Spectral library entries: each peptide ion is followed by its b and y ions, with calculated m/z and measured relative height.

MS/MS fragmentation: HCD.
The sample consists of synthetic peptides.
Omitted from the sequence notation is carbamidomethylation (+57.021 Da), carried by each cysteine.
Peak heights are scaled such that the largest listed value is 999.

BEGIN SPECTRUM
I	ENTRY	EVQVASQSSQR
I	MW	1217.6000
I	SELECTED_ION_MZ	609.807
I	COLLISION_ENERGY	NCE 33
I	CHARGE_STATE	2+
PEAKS
[763.369:999] [y(7)]
[692.332:609] [y(6)]
[862.438:519] [y(8)]
[357.177:260] [b(3)]
[990.496:230] [y(9)]
[477.242:170] [y(4)]
[605.300:120] [y(5)]
[229.118:50] [b(2)]
[390.210:50] [y(3)]
[175.119:40] [y(1)]
[456.245:40] [b(4)]
[303.178:30] [y(2)]
[495.752:20] [y(9)^2+]
[346.670:10] [y(6)^2+]
[527.282:10] [b(5)]
END SPECTRUM

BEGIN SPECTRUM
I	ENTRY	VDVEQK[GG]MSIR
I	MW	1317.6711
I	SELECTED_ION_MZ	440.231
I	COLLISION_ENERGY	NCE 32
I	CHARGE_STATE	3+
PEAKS
[506.276:999] [y(4)]
[375.235:769] [y(3)]
[215.103:470] [b(2)]
[175.119:450] [y(1)]
[1005.515:450] [y(7)]
[876.472:440] [y(6)]
[748.413:400] [y(5)]
[288.203:180] [y(2)]
[314.171:70] [b(3)]
[443.214:70] [b(4)]
[503.261:50] [y(7)^2+]
[374.710:40] [y(5)^2+]
[438.740:40] [y(6)^2+]
[610.309:40] [y(9)^2+]
END SPECTRUM

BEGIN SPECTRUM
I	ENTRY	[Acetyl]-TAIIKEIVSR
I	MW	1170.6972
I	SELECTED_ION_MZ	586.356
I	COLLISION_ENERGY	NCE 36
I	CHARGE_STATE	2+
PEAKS
[328.187:999] [b(3)]
[731.441:669] [y(6)]
[844.525:669] [y(7)]
[603.346:450] [y(5)]
[366.224:240] [y(6)^2+]
[474.303:240] [y(4)]
[175.119:220] [y(1)]
[422.766:170] [y(7)^2+]
[514.827:160] [y(9)^2+]
[361.219:130] [y(3)]
[262.151:120] [y(2)]
[479.308:100] [y(8)^2+]
[215.103:80] [b(2)]
[441.271:60] [b(4)]
[957.609:60] [y(8)]
[698.408:30] [b(6)]
[811.492:10] [b(7)]
END SPECTRUM

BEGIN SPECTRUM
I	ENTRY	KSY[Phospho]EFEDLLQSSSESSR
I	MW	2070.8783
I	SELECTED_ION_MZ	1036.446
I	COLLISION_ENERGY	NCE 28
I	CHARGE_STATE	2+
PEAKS
[739.322:999] [y(7)]
[867.380:969] [y(8)]
[1093.548:679] [y(10)]
[979.344:579] [b(7)]
[1208.575:500] [y(11)]
[1205.513:410] [b(9)]
[652.290:350] [y(6)]
[1092.429:350] [b(8)]
[1333.571:340] [b(10)]
[1337.618:340] [y(12)]
[1484.686:320] [y(13)]
[864.318:310] [b(6)]
[349.183:250] [y(3)]
[588.207:240] [b(4)]
[565.258:200] [y(5)]
[735.275:190] [b(5)]
[175.119:150] [y(1)]
[1943.791:110] [y(16)]
[1613.729:100] [y(14)]
[459.164:90] [b(3)]
[478.226:90] [y(4)]
[216.134:70] [b(2)]
[1420.603:40] [b(11)]
[1856.759:40] [y(15)]
[262.151:30] [y(2)]
[1594.667:30] [b(13)]
END SPECTRUM

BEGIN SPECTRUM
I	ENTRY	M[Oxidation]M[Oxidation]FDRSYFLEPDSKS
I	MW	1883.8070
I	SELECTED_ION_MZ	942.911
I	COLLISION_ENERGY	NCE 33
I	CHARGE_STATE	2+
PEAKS
[533.257:999] [y(5)]
[321.177:500] [y(3)]
[234.145:320] [y(2)]
[1352.565:320] [b(10)]
[555.723:110] [b(8)^2+]
[1110.438:110] [b(8)]
[436.204:100] [y(4)]
[1223.522:100] [b(9)]
[662.299:80] [y(6)]
[963.370:80] [b(7)]
[295.078:50] [b(2)]
[482.189:40] [b(7)^2+]
[775.383:40] [y(7)]
[1564.645:40] [b(12)]
[612.265:30] [b(9)^2+]
[922.452:30] [y(8)]
[557.173:20] [b(4)]
[664.828:20] [y(11)^2+]
[676.786:20] [b(10)^2+]
[795.875:20] [y(13)^2+]
[800.307:20] [b(6)]
[869.393:20] [y(14)^2+]
[1172.547:20] [y(10)]
[1328.648:20] [y(11)]
[1590.743:20] [y(13)]
[713.275:10] [b(5)]
[1651.677:10] [b(13)]
END SPECTRUM

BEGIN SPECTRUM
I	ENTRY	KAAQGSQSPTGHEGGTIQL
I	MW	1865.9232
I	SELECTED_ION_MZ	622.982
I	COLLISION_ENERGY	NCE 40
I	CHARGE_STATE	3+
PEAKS
[132.102:999] [y(1)]
[697.326:516] [b(15)^2+]
[640.305:494] [b(13)^2+]
[575.784:415] [b(12)^2+]
[758.379:337] [b(8)]
[1013.501:281] [b(11)]
[747.850:269] [b(16)^2+]
[668.816:258] [b(14)^2+]
[671.347:224] [b(7)]
[260.160:213] [y(2)]
[271.176:213] [b(3)]
[200.139:168] [b(2)]
[543.289:135] [b(6)]
[804.392:112] [b(17)^2+]
[399.235:90] [b(4)]
[956.480:90] [b(10)]
[456.257:79] [b(5)]
[1150.560:79] [b(12)]
END SPECTRUM

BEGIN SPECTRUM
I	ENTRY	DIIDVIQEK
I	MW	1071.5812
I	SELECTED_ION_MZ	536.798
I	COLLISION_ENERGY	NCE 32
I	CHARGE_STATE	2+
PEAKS
[844.477:999] [y(7)]
[731.393:979] [y(6)]
[229.118:629] [b(2)]
[616.366:360] [y(5)]
[517.298:350] [y(4)]
[404.214:240] [y(3)]
[276.155:100] [y(2)]
[457.229:80] [b(4)]
[342.202:60] [b(3)]
[147.113:40] [y(1)]
[422.742:30] [y(7)^2+]
END SPECTRUM

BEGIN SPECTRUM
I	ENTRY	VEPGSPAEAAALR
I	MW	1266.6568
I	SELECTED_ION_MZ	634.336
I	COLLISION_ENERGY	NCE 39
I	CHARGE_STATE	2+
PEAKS
[798.447:999] [y(8)]
[942.500:509] [y(10)]
[1039.553:440] [y(11)]
[630.357:430] [y(6)]
[501.314:380] [y(5)]
[701.394:370] [y(7)]
[399.727:250] [y(8)^2+]
[885.479:220] [y(9)]
[175.119:170] [y(1)]
[430.277:120] [y(4)]
[229.118:100] [b(2)]
[520.280:60] [y(11)^2+]
[359.240:50] [y(3)]
[288.203:30] [y(2)]
[443.243:30] [y(9)^2+]
END SPECTRUM

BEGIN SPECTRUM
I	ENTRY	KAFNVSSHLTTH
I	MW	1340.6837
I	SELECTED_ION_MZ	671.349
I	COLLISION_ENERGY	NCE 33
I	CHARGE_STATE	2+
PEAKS
[156.077:999] [y(1)]
[257.124:290] [y(2)]
[358.172:190] [y(3)]
[782.379:190] [y(7)]
[471.256:100] [y(4)]
[347.208:80] [b(3)]
[436.225:80] [b(8)^2+]
[608.315:80] [y(5)]
[995.490:80] [y(9)]
[200.139:70] [b(2)]
[543.291:70] [b(10)^2+]
[871.442:70] [b(8)]
[881.448:70] [y(8)]
[984.526:70] [b(9)]
[1142.559:70] [y(10)]
[560.319:60] [b(5)]
[695.347:60] [y(6)]
[1213.596:60] [y(11)]
[571.783:50] [y(10)^2+]
[607.302:40] [y(11)^2+]
[734.383:40] [b(7)]
[1085.574:40] [b(10)]
[1186.621:40] [b(11)]
[498.249:30] [y(9)^2+]
[441.227:20] [y(8)^2+]
[492.767:20] [b(9)^2+]
[593.814:20] [b(11)^2+]
[647.351:20] [b(6)]
[461.251:10] [b(4)]
END SPECTRUM

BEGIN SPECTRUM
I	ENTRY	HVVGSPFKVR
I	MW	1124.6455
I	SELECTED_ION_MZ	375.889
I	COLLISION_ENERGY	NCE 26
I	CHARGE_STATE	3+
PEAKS
[445.266:999] [y(8)^2+]
[402.282:989] [y(3)]
[480.257:979] [b(5)]
[323.705:969] [y(5)^2+]
[549.351:789] [y(4)]
[237.135:579] [b(2)]
[646.404:450] [y(5)]
[494.801:440] [y(9)^2+]
[790.457:430] [y(7)]
[274.187:400] [y(2)]
[395.732:210] [y(7)^2+]
[393.224:190] [b(4)]
[175.119:180] [y(1)]
[367.221:180] [y(6)^2+]
[724.378:120] [b(7)]
[336.203:80] [b(3)]
[733.436:60] [y(6)]
[201.645:50] [y(3)^2+]
[289.158:50] [b(6)^2+]
[889.525:30] [y(8)]
[577.309:20] [b(6)]
[476.274:10] [b(9)^2+]
END SPECTRUM

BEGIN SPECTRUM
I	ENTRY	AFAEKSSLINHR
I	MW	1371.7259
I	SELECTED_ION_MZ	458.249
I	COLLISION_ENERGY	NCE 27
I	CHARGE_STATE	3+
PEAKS
[577.817:999] [y(10)^2+]
[426.221:330] [y(3)]
[651.352:220] [y(11)^2+]
[477.778:200] [y(8)^2+]
[219.113:180] [b(2)]
[539.305:170] [y(4)]
[826.453:170] [y(7)]
[542.299:130] [y(9)^2+]
[739.421:90] [y(6)]
[175.119:80] [y(1)]
[312.178:70] [y(2)]
[834.436:60] [b(8)]
[270.156:40] [y(4)^2+]
[721.352:40] [b(7)]
[213.614:30] [y(3)^2+]
[290.150:20] [b(3)]
[413.730:20] [y(7)^2+]
[954.548:20] [y(8)]
[326.698:10] [y(5)^2+]
END SPECTRUM